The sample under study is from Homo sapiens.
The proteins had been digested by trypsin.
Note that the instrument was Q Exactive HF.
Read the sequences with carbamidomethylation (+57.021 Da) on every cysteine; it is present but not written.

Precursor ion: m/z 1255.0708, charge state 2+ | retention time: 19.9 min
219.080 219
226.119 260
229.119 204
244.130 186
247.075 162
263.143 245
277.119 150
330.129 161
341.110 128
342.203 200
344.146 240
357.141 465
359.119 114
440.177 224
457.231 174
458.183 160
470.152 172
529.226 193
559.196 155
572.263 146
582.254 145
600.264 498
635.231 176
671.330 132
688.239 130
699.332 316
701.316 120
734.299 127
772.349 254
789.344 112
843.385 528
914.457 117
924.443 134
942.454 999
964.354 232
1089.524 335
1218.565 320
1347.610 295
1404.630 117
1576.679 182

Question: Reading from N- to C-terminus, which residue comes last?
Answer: L/I = leucine or isoleucine.

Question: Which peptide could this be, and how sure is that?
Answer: {"DKPSGDTAAVFEEGGDVDDLLDMI": "99%"}

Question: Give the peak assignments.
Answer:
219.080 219 internal-DM-CO
226.119 260 b2-H2O
229.119 204 internal-DL
244.130 186 b2
247.075 162 internal-DM
263.143 245 y2
277.119 150 internal-FE
330.129 161 internal-DVD
341.110 128 ?
342.203 200 internal-DLL
344.146 240 internal-DDL
357.141 465 internal-PSGD
359.119 114 internal-EGGD
440.177 224 ?
457.231 174 internal-DDLL
458.183 160 ?
470.152 172 ?
529.226 193 internal-PSGDTA
559.196 155 ?
572.263 146 ?
582.254 145 b6-H2O
600.264 498 b6
635.231 176 ?
671.330 132 ?
688.239 130 ?
699.332 316 ?
701.316 120 b7
734.299 127 ?
772.349 254 b8
789.344 112 ?
843.385 528 b9
914.457 117 a10
924.443 134 b10-H2O
942.454 999 b10
964.354 232 ?
1089.524 335 b11
1218.565 320 b12
1347.610 295 b13
1404.630 117 b14
1576.679 182 b16

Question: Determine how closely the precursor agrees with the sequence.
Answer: Calculated m/z: 1255.0680; error: +2.3 ppm.

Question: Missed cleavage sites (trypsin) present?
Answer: No site was missed.

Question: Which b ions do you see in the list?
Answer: b2, b6, b7, b8, b9, b10, b11, b12, b13, b14 and b16.